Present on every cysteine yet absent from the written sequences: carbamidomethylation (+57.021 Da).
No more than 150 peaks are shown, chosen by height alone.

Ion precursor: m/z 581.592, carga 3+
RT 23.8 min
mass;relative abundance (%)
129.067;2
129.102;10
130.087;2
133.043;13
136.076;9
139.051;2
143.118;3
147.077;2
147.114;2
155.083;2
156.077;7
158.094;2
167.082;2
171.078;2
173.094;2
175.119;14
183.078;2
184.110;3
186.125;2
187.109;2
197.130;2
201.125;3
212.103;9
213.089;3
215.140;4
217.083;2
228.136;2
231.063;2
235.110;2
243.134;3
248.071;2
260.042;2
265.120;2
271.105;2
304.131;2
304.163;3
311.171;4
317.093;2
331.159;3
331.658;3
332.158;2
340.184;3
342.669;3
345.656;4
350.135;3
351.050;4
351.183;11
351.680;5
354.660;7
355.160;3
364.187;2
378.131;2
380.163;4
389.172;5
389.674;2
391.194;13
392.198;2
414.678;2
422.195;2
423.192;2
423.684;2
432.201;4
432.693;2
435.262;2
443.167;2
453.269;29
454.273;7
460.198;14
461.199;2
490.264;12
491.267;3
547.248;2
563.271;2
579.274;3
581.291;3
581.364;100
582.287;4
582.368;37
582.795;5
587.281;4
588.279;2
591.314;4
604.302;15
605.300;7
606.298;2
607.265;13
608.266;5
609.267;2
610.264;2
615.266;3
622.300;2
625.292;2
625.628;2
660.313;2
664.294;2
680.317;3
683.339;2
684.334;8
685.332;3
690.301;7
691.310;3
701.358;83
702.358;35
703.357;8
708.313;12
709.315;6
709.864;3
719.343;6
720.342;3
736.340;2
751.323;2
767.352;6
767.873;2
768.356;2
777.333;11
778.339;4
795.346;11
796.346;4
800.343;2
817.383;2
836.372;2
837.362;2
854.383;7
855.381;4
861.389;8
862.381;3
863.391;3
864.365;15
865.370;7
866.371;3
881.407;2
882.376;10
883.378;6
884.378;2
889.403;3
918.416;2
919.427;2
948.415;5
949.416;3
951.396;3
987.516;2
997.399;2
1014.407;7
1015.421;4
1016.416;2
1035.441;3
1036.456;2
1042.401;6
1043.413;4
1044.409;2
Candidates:
- (+43.01)-RMEFTSSCPNVSER | 0.90
Mods: carbamylation on the N-terminus
Chemical formula: C69H111N23O26S2
Theoretical neutral mass: 1741.7512 Da
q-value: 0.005
Source protein: Beta-crystallin A3 (CRYBA1, P05813)
Protein's organism: Homo sapiens
Residues the ladder does not order: R1-M2
Explained peaks: 701.358 is y6, 702.358 is y6 isotope, 604.302 is y5, 864.365 is b7-H2O, 460.198 is b3, 175.119 is y1, 607.265 is b4, 391.194 is y3, 133.043 is Imm-C(cam), 490.264 is y4, 708.313 is b5, 351.183 is y6++, 795.346 is b6, 777.333 is b6-H2O, 882.376 is b7, 212.103 is int PN, 703.357 is y6 2nd isotope, 684.334 is y6-NH3, 861.389 is y7, 690.301 is b5-H2O, 1014.407 is a8, 605.300 is y5 isotope, 865.370 is b7-H2O isotope, 854.383 is a7, 354.660 is b5++, 1042.401 is b8, 709.315 is b5 isotope, 883.378 is b7 isotope, 767.352 is a6, 389.172 is b6-H2O++, 608.266 is b4 isotope, 948.415 is y8, 855.381 is a7 isotope, 345.656 is b5-H2O++, 432.201 is a3, 778.339 is b6-H2O isotope, 796.346 is b6 isotope, 587.281 is y5-NH3, 311.171 is int PNV, 1043.413 is b8 isotope, 342.669 is y6-NH3++, 685.332 is y6-NH3 isotope, 304.163 is y2, 680.317 is a5, 1035.441 is y9, 491.267 is y4 isotope, 949.416 is y8 isotope, 691.310 is b5-H2O isotope, 355.160 is b5++ isotope, 331.159 is b2, 866.371 is b7-H2O 2nd isotope, 184.110 is int PN-CO, 579.274 is a4, 461.199 is b3 isotope, 389.674 is b6-H2O++ isotope, 683.339 is y6-H2O, 884.378 is b7 2nd isotope, 217.083 is int SE, 432.693 is b7-H2O++, 392.198 is y3 isotope, 768.356 is a6 isotope, 609.267 is b4 2nd isotope, 422.195 is y7-H2O++, 158.094 is y1-NH3, 606.298 is y5 2nd isotope, 187.109 is int VS, 443.167 is b3-NH3, 248.071 is int SC, 1044.409 is b8 2nd isotope

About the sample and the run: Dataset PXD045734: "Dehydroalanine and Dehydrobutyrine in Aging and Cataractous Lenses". Taxonomy: Homo sapiens. Sample details: material: lens fiber cells; extract: urea-insoluble fraction. Proteolysis was carried out with trypsin. Spectra from Q Exactive, fragmentation method HCD.